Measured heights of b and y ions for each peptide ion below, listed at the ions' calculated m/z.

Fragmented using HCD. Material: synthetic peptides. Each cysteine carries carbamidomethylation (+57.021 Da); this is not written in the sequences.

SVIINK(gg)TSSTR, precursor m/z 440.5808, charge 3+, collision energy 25
BEGIN PEAKS
175.119	0.040 "y1"
187.108	0.480 "b2"
276.167	0.030 "y2"
300.192	0.120 "b3"
363.199	0.140 "y3"
397.212	0.120 "y6++"
413.276	0.020 "b4"
450.231	0.400 "y4"
454.233	0.480 "y7++"
510.775	0.530 "y8++"
551.278	0.460 "y5"
567.317	1.000 "y9++"
616.852	0.010 "y10++"
793.416	0.180 "y6"
907.459	0.540 "y7"
1020.543	0.040 "y8"
END PEAKS

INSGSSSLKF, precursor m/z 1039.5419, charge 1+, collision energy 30
BEGIN PEAKS
228.134	0.380 "b2"
294.181	1.000 "y2"
315.166	0.260 "b3"
372.188	0.350 "b4"
494.297	0.380 "y4"
581.329	0.320 "y5"
633.284	0.260 "b7"
668.361	0.270 "y6"
725.383	0.390 "y7"
746.368	0.290 "b8"
812.415	0.550 "y8"
874.463	0.300 "b9"
926.458	0.370 "y9"
END PEAKS

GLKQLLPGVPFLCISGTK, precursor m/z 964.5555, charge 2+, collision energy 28
BEGIN PEAKS
299.208	0.030 "b3"
392.214	0.030 "y4"
427.266	0.090 "b4"
505.298	0.020 "y5"
540.350	0.150 "b5"
653.434	0.420 "b6"
665.329	0.040 "y6"
750.487	0.020 "b7"
778.413	0.010 "y7"
879.503	0.040 "y16++"
906.577	0.090 "b9"
1022.534	0.240 "y9"
1121.602	0.010 "y10"
1178.624	0.040 "y11"
1275.677	1.000 "y12"
1388.761	0.160 "y13"
1501.845	0.060 "y14"
1629.903	0.030 "y15"
END PEAKS

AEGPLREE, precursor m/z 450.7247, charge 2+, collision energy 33
BEGIN PEAKS
148.060	0.020 "y1"
201.087	0.240 "b2"
258.108	0.030 "b3"
322.174	0.190 "y5++"
350.685	0.060 "y6++"
433.204	0.160 "y3"
546.288	0.200 "y4"
643.341	0.220 "y5"
700.362	1.000 "y6"
829.405	0.060 "y7"
END PEAKS

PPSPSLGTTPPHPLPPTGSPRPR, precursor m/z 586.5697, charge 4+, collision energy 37
BEGIN PEAKS
175.119	0.040 "y1"
195.113	0.060 "b2"
272.172	0.040 "y2"
282.145	0.060 "b3"
322.182	0.070 "y9+++"
385.717	0.020 "y7++"
434.243	0.180 "y8++"
437.914	0.050 "y12+++"
466.230	0.020 "b5"
482.770	1.000 "y9++"
502.616	0.140 "y14+++"
525.326	0.010 "y4"
536.299	0.010 "y15+++"
539.312	0.060 "y10++"
579.314	0.040 "b6"
585.301	0.030 "b12++"
587.838	0.380 "y11++"
588.988	0.030 "y17+++"
626.683	0.020 "y18+++"
633.828	0.020 "b13++"
636.335	0.030 "b7"
655.694	0.020 "y19+++"
656.368	0.050 "y12++"
688.045	0.020 "y20+++"
690.370	0.010 "b14++"
704.894	0.060 "y13++"
737.383	0.030 "b8"
753.420	0.120 "y14++"
770.427	0.020 "y7"
803.944	0.010 "y15++"
838.430	0.190 "b9"
854.468	0.020 "y16++"
867.480	0.090 "y8"
882.979	0.050 "y17++"
939.521	0.020 "y18++"
964.532	0.150 "y9"
983.037	0.030 "y19++"
1031.563	0.020 "y20++"
1169.595	0.010 "b12"
1174.669	0.040 "y11"
END PEAKS

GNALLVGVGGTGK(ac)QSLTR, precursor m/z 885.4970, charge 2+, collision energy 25
BEGIN PEAKS
172.072	0.020 "b2"
175.119	0.030 "y1"
243.109	0.110 "b3"
276.167	0.040 "y2"
356.193	0.170 "b4"
389.251	0.010 "y3"
469.277	0.200 "b5"
476.283	0.060 "y4"
568.345	0.200 "b6"
601.828	0.020 "y12++"
604.341	0.060 "y5"
625.367	0.070 "b7"
651.362	0.080 "y13++"
707.904	0.090 "y14++"
724.435	0.170 "b8"
764.446	0.050 "y15++"
774.447	0.030 "y6"
781.457	0.050 "b9"
831.468	0.110 "y7"
932.516	0.070 "y8"
939.526	0.020 "b11"
989.537	0.250 "y9"
1046.559	0.880 "y10"
1145.627	0.160 "y11"
1166.653	0.020 "b13"
1202.649	1.000 "y12"
1301.717	0.380 "y13"
1414.801	0.130 "y14"
END PEAKS

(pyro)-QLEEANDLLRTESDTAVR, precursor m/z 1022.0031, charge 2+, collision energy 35
BEGIN PEAKS
175.119	0.700 "y1"
225.123	0.100 "b2"
274.187	0.040 "y2"
354.166	0.200 "b3"
446.272	1.000 "y4"
483.209	0.230 "b4"
554.246	0.140 "b5"
561.299	0.040 "y5"
574.307	0.060 "y10++"
630.849	0.900 "y11++"
648.331	0.160 "y6"
688.362	0.050 "y12++"
698.341	0.090 "b12++"
745.384	0.050 "y13++"
777.374	0.060 "y7"
780.902	0.250 "y14++"
783.316	0.120 "b7"
845.424	0.190 "y15++"
878.421	0.210 "y8"
909.945	0.030 "y16++"
1165.585	0.060 "b10"
1395.675	0.080 "b12"
1597.734	0.360 "b14"
END PEAKS

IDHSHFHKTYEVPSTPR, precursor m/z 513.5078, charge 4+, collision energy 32
BEGIN PEAKS
175.119	0.060 "y1"
229.118	0.050 "b2"
272.172	0.110 "y2"
279.156	0.590 "y5++"
366.177	0.050 "b3"
369.172	0.020 "b6++"
373.219	0.080 "y3"
422.872	0.010 "b10+++"
437.701	0.020 "b7++"
453.209	0.040 "b4"
460.251	0.360 "y4"
465.886	0.040 "b11+++"
498.909	0.050 "b12+++"
501.749	0.020 "b8++"
531.260	0.020 "b13+++"
552.273	0.030 "b9++"
557.304	1.000 "y5"
589.314	0.020 "y10++"
590.268	0.030 "b5"
593.953	0.010 "b15+++"
608.304	0.030 "y15+++"
633.804	0.090 "b10++"
646.647	0.010 "y16+++"
656.373	0.030 "y6"
698.326	0.240 "b11++"
737.337	0.040 "b6"
747.860	0.100 "b12++"
874.395	0.050 "b7"
END PEAKS